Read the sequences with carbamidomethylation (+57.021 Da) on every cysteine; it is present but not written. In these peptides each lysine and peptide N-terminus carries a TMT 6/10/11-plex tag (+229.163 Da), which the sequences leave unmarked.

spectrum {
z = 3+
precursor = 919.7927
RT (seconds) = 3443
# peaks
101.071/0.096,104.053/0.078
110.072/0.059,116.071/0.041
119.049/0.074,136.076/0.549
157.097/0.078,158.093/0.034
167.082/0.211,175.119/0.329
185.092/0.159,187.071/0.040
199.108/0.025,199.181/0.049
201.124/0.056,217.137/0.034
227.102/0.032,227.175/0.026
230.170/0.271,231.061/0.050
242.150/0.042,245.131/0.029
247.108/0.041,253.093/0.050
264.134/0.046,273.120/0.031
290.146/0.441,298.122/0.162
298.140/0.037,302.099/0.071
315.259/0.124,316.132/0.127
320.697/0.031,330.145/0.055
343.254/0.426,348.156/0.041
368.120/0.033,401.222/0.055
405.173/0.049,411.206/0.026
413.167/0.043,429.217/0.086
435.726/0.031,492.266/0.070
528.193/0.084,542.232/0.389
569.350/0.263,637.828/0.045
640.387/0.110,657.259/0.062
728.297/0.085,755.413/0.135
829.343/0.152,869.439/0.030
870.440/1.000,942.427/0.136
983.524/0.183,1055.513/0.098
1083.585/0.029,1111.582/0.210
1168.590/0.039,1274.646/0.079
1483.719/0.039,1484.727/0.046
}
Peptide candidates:
1) LPEADDIQYPSMLLLTADHDDR (prob. 99%)
Modified residues: only the fixed ones
Chemical formula: C117[13C]4H190N29[15N]O41S
Intensity explained: 93%
Source protein: Prolyl endopeptidase (Prep, Q9QUR6)
Annotation: y1 at 175.119, y2 at 290.146, y3 at 405.173, y4 at 542.232, y5 at 657.259, y6 at 728.297, y7 at 829.343, y8 at 942.427, y9 at 1055.513, y10 at 1168.590, y13 at 1483.719, b1 at 343.254, b3 at 569.350, b4 at 640.387, b5 at 755.413, b6 at 870.440, b7 at 983.524, b8 at 1111.582, b9 at 1274.646, y1-NH3 at 158.093, y2-NH3 at 273.120, a1 at 315.259, a8 at 1083.585, internal-PS-CO at 157.097, internal-PS-H2O at 167.082, internal-PS at 185.092, internal-AD at 187.071, internal-PE-CO at 199.108, internal-LL-CO at 199.181, internal-ML-CO at 217.137, internal-PE at 227.102, internal-LL at 227.175, internal-DD at 231.061, internal-IQ at 242.150, internal-ML at 245.131, internal-DH at 253.093, internal-PSM-H2O at 298.122, internal-PEA at 298.140, internal-ADD at 302.099, internal-PSM at 316.132, internal-YPS-H2O at 330.145, internal-YPS at 348.156, internal-DHD at 368.120, internal-PEAD at 413.167, internal-PSML at 429.217, internal-PEADD at 528.193, immonium Q at 101.071, immonium M at 104.053, immonium H at 110.072, immonium Y at 136.076, tag ion at 230.170, y13 isotope at 1484.727

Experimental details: The sample derives from Mus musculus. The sample: strain: C57BL/6 background; material: tibialis anterior muscle; health: mixed: healthy and Duchenne muscular dystrophy models; multiplexed genotypes: wild type, mdx, mdx52 (3 mice each); fraction: IEF fraction 07. Proteolysis: trypsin. Which instrument and fragmentation? Q Exactive and HCD.